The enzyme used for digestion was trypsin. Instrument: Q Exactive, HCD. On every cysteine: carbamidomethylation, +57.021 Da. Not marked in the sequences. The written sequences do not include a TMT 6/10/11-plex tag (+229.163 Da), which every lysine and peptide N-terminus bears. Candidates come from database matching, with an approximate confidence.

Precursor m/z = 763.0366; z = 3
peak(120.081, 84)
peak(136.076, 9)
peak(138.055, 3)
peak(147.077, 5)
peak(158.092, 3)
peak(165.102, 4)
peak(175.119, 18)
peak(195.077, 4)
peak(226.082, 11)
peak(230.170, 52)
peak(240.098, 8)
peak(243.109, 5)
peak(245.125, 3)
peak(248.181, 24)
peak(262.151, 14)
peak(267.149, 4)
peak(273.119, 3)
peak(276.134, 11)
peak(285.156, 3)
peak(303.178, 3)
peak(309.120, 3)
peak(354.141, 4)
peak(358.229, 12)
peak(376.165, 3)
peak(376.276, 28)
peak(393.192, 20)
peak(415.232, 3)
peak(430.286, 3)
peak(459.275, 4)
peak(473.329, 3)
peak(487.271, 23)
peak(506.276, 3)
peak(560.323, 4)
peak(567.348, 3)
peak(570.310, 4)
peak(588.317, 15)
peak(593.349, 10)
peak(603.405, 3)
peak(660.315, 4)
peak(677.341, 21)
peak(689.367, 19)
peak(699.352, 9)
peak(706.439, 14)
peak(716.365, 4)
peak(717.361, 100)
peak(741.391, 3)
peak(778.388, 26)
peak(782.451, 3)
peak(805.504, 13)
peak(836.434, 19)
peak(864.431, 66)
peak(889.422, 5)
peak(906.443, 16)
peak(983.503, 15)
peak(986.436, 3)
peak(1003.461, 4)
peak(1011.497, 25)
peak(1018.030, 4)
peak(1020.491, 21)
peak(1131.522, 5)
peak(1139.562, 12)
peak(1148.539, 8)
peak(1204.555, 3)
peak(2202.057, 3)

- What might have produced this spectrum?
  QETEFFQQNQTGNIMSR - confident

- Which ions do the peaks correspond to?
  120.08 Imm-F | 158.09 y1-17 | 175.12 y1 | 230.17 cleaved tag | 243.11 internal QN | 245.13 y2-17 | 262.15 y2 | 273.12 internal TGN | 276.13 internal FQ | 285.16 internal GNI | 358.23 b1 | 376.17 y3-17 | 393.19 y3 | 459.28 a2 | 487.27 b2 | 506.28 y4 | 560.32 a3 | 570.31 b3-18 | 588.32 b3 | 660.32 y6-17 | 677.34 y6 | 689.37 a4 | 699.35 b4-18 | 717.36 b4 | 778.39 y7 | 836.43 a5 | 864.43 b5 | 889.42 y8-17 | 906.44 y8 | 983.50 a6 | 1003.46 y9-17 | 1011.50 b6 | 1020.49 y9 | 1131.52 y10-17 | 1139.56 b7 | 1148.54 y10

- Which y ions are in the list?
  y1, y2, y3, y4, y6, y7, y8, y9 and y10.

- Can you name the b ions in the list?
  b1, b2, b3, b4, b5, b6 and b7.

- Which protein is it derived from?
  Antigen peptide transporter 1 (TAP1, Q03518), residues 271 to 287.